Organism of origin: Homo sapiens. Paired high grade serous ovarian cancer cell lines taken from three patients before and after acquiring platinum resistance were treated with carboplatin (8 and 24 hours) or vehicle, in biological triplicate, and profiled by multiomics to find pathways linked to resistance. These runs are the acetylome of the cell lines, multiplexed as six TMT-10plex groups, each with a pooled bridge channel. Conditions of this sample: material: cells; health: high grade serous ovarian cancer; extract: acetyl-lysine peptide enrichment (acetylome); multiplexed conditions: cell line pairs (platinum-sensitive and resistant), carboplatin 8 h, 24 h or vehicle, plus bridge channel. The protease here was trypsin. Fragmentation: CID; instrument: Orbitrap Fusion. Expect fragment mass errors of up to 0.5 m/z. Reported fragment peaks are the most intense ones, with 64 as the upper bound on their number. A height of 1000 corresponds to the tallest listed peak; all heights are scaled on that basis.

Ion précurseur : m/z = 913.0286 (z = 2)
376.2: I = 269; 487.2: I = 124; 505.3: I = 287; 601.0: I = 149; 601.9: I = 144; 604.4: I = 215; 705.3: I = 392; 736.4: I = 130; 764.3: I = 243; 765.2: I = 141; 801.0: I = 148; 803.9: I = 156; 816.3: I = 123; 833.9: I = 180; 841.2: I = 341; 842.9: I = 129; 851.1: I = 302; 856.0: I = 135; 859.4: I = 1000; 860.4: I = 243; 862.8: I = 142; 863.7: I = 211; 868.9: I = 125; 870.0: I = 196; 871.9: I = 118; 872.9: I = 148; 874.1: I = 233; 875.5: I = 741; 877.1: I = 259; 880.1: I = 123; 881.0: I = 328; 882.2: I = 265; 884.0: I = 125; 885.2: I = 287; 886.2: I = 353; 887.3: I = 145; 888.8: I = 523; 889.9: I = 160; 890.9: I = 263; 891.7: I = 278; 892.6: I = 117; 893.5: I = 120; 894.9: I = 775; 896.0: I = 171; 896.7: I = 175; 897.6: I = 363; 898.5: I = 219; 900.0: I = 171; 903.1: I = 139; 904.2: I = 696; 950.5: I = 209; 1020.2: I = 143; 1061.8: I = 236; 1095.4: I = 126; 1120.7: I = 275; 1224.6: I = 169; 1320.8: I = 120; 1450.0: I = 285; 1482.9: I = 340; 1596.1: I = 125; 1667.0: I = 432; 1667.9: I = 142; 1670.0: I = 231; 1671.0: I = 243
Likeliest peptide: [TMT6plex]-IGSNYSVK[Acetyl]TVEK[TMT6plex]
Conf.: 99%
Modified residues: a TMT 6/10/11-plex tag on the N-terminus, acetylation on K8 and a TMT 6/10/11-plex tag on K12
Molecular formula: C76[13C]8H139N17[15N]2O25
Calculated monoisotopic mass: 1824.0399 Da
Protein's organism: Homo sapiens
Ions assigned:
m/z 875.5: y5
m/z 904.2: p-H2O 2+
m/z 705.3: y4
m/z 1482.9: y11
m/z 505.3: y2
m/z 1120.7: b8
m/z 376.2: y1
m/z 764.3: b5
m/z 1061.8: y7
m/z 604.4: y3
m/z 950.5: b7
m/z 1224.6: y8
m/z 765.2: b5 isotope
m/z 736.4: a5
m/z 487.2: b3
m/z 1320.8: b10